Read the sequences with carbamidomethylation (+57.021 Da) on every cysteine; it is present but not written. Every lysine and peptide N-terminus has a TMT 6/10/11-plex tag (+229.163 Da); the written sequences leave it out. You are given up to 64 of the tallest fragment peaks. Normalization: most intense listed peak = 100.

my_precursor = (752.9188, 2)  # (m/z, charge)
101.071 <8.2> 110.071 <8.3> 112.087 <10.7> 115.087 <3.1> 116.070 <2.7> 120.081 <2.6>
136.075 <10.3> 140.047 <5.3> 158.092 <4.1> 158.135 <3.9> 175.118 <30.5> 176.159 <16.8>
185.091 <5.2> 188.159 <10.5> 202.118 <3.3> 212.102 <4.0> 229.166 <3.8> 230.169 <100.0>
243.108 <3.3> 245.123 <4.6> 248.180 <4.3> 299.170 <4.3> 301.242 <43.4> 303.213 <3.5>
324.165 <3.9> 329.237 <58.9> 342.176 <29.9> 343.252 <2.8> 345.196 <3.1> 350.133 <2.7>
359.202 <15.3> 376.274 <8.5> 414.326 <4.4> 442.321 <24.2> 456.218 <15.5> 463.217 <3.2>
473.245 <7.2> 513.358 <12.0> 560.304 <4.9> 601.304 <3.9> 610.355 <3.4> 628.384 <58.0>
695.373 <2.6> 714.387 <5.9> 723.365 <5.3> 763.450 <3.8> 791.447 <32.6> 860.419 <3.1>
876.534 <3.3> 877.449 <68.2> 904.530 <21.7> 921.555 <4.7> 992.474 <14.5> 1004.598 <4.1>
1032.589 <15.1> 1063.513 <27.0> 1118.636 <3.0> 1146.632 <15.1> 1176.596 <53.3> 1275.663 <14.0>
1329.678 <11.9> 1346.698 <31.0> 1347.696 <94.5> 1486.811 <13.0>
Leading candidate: VLADYLQNPSR
Confidence in the match: 0.99
Mods: only the fixed ones
Error: -1.2 ppm
Cleavages seen: 9 of 10
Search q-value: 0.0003
Source protein: Coatomer subunit epsilon (NEMVEDRAFT_v1g227384, A7SPR7)
Position in protein: 77-87
Peak annotations: 101.07 = immonium Q, 112.09 = immonium R-NH3, 136.08 = immonium Y, 158.09 = y_1-NH3, 175.12 = y_1, 185.09 = internal-PS, 212.10 = internal-NP, 230.17 = tag ion, 243.11 = internal-QN, 245.12 = y_2-NH3, 301.24 = a_1, 329.24 = b_1, 342.18 = y_3-NH3, 350.13 = internal-ADY, 359.20 = y_3, 414.33 = a_2, 442.32 = b_2, 456.22 = y_4-NH3, 463.22 = internal-LADY, 473.25 = y_4, 513.36 = b_3, 601.30 = y_5, 628.38 = b_4, 714.39 = y_6, 763.45 = a_5, 791.45 = b_5, 860.42 = y_7-NH3, 876.53 = a_6, 877.45 = y_7, 904.53 = b_6, 992.47 = y_8, 1004.60 = a_7, 1032.59 = b_7, 1063.51 = y_9, 1118.64 = a_8, 1146.63 = b_8, 1176.60 = y_10

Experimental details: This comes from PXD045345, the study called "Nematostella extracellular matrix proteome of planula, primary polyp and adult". Species: Nematostella vectensis. Conditions of this sample: material: decellularized mesoglea (extracellular matrix). Digestion enzyme: trypsin. Spectrometer: Q Exactive.